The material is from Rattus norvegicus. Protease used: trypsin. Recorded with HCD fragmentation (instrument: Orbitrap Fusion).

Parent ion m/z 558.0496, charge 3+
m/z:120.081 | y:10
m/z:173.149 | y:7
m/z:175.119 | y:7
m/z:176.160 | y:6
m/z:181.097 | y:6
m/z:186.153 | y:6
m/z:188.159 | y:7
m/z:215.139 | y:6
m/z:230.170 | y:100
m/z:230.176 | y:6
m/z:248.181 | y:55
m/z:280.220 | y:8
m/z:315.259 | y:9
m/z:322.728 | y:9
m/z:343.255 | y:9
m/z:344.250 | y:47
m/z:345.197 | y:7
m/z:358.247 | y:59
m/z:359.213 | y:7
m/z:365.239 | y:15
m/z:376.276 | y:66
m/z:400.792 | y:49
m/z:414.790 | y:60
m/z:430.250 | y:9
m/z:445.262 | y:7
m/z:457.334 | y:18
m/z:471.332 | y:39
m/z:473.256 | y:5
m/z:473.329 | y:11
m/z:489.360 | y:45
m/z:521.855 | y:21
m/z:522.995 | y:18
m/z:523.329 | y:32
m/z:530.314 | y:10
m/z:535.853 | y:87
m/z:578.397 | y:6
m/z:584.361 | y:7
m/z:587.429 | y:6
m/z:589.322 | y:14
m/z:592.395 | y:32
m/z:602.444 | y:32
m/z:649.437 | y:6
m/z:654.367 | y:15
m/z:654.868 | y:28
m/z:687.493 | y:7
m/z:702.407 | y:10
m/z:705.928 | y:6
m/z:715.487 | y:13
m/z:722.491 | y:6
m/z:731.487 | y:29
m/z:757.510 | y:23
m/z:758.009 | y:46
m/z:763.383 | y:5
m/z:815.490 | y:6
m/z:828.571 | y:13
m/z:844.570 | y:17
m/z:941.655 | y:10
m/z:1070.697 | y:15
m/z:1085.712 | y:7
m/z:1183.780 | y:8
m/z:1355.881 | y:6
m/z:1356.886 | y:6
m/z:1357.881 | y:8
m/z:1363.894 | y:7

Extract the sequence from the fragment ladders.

The precursor ion (m/z 558.0496, charge 3+) has a neutral mass of 1671.127 Da.

Reading the y ions from the C-terminus, with water plus a proton (19.018) as the start:
y1 376.276: +357.258 = K(+229.16)
y2 489.360: +113.084 = L/I
y3 602.444: +113.084 = L/I
y4 731.487: +129.043 = E
y5 844.570: +113.083 = L/I
y ion 1085.712: +241.142 = tentatively L/I + Q, order unknown
Step from the last y ion to MH+: 586.42 = K(+229.16) with the terminal +229.16

b series, read from the N-terminus, starting from a proton (1.007):
b1 587.429: +586.422 = K(+229.16) with the terminal +229.16
b ion 715.487: +128.058 = tentatively Q, or A + G, order unknown
b ion 828.571: +113.084 = L/I
b ion 941.655: +113.084 = L/I
b ion 1070.697: +129.042 = E
b ion 1183.780: +113.083 = L/I
From the final b ion to the whole peptide (MH+ minus water): 470.34 = tentatively K(+229.16) + L/I, order unknown

Partial sequence: [TMT6plex]-K[TMT6plex][gap 128.058]LLELLK[TMT6plex]. I and L are not distinguished.

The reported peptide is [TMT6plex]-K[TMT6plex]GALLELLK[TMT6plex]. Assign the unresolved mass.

The gap of 128.058 is GA, calculated 128.059.
Whole peptide: calculated 1671.127 Da, measured 1671.127.

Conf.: 99%
Labelled peaks:
ion	m/z
tag ion	230.170
b2 2+	322.728
b3 2+	358.247
y1	376.276
b4 2+	414.790
b5 2+	471.332
y2	489.360
b6 2+	535.853
b1	587.429
b7 2+	592.395
y3	602.444
a3	687.493
b3	715.487
y4	731.487
b4	828.571
y5	844.570
b5	941.655
b6	1070.697
y8	1085.712
b7	1183.780